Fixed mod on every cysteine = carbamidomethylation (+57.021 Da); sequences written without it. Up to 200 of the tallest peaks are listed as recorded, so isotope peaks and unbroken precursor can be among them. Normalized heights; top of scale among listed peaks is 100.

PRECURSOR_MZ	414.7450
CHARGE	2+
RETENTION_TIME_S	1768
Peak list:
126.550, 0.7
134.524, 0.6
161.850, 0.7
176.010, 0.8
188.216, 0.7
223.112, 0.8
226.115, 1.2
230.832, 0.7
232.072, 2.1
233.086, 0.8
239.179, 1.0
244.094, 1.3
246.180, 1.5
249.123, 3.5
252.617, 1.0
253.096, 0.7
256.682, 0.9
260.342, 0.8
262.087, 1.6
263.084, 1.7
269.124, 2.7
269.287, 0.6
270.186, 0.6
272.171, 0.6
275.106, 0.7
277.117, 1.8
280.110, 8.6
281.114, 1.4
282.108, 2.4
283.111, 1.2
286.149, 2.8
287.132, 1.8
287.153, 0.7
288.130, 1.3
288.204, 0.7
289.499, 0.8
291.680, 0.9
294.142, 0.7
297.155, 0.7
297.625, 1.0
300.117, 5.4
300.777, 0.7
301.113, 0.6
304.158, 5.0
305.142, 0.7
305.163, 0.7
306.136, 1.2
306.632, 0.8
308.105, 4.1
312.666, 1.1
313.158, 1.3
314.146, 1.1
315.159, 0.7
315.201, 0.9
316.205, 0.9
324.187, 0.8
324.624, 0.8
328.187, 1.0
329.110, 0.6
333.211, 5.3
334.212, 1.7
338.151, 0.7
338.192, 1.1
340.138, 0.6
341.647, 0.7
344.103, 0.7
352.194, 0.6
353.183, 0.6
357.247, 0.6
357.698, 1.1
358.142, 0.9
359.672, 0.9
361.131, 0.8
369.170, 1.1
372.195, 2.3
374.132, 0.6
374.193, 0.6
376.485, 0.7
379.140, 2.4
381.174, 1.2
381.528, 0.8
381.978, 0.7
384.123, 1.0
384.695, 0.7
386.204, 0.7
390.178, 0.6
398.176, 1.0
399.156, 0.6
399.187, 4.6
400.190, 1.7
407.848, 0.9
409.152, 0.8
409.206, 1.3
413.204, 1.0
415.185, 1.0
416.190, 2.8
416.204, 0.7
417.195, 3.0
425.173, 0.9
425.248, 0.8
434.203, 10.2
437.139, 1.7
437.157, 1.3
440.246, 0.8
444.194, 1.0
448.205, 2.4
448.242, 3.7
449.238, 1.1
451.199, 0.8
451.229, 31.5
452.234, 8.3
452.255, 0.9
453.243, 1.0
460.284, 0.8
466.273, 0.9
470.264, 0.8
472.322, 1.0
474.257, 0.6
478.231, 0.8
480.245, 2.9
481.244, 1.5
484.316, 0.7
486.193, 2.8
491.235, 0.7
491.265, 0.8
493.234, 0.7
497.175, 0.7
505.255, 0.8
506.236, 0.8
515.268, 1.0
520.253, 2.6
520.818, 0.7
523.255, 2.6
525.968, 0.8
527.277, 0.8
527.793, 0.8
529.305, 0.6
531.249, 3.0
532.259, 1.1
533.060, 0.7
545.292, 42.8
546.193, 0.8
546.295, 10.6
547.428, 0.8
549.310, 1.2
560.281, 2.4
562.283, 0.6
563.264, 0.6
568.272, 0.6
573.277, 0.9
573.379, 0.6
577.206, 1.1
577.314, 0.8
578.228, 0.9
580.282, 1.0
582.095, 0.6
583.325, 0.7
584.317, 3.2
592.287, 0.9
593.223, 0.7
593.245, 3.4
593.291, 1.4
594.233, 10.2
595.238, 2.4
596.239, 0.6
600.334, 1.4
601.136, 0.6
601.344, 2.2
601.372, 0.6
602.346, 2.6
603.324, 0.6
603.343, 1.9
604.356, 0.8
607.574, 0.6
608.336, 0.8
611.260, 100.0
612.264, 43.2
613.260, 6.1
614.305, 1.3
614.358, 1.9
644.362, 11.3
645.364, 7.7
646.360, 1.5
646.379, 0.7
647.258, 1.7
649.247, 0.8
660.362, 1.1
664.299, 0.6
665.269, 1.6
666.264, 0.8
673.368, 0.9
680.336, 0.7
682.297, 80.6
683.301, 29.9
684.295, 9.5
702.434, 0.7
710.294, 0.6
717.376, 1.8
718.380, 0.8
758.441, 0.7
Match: ALVPDSVK
Match probability: 90%
Chemical formula: C37H65N9O12; Monoisotopic mass: 827.4753 Da; Backbone bonds with an ion: 5 of 7; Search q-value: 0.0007; Observed mass: 827.475 Da
Interpreted peaks: [(545.292, "y(5)+"), (644.362, "y(6)+"), (546.295, "y(5)+ isotope"), (645.364, "y(6)+ isotope"), (333.211, "y(3)+"), (448.242, "y(4)+"), (334.212, "y(3)+ isotope"), (246.180, "y(2)+"), (315.201, "y(3)-H2O+"), (527.277, "y(5)-H2O+")]

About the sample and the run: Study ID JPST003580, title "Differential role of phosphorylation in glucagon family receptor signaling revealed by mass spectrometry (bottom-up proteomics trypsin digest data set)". Taxonomy: Homo sapiens. Conditions of this sample: strain: FreeStyle 293-F; material: cells; treatment: biotinylated GCGR antagonist; dose: 1 µM; time: 10 min. The digesting enzyme was trypsin.